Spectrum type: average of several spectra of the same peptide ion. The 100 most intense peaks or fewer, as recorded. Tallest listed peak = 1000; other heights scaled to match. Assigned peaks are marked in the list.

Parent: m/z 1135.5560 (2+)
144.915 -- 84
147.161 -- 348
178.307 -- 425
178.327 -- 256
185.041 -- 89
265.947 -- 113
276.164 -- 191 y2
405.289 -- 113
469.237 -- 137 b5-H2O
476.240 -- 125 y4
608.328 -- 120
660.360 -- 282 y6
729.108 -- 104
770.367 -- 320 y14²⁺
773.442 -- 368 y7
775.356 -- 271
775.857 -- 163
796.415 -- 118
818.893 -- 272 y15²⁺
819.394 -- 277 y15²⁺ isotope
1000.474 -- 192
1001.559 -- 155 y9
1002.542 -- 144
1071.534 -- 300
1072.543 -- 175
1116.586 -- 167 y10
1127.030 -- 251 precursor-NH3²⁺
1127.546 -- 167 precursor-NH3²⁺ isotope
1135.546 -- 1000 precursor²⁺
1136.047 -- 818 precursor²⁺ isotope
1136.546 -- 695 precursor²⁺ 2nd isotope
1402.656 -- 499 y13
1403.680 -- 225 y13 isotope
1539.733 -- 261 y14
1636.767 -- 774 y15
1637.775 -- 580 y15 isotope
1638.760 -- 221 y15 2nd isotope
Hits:
- ATVTNFPHGNDDIDIALAETR, probable, 90%
Modified residues: none | Formula: C97H152N28O35 | Calculated mass: 2269.0975 Da | Share of listed intensity explained: 72% | Backbone bonds with an ion: 9 of 20 | Protein: Deoxyribose-phosphate aldolase (deoC, P0A6L0) | Residues: 71-91

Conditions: Material from Escherichia coli was analysed. Precursor fragmentation: HCD.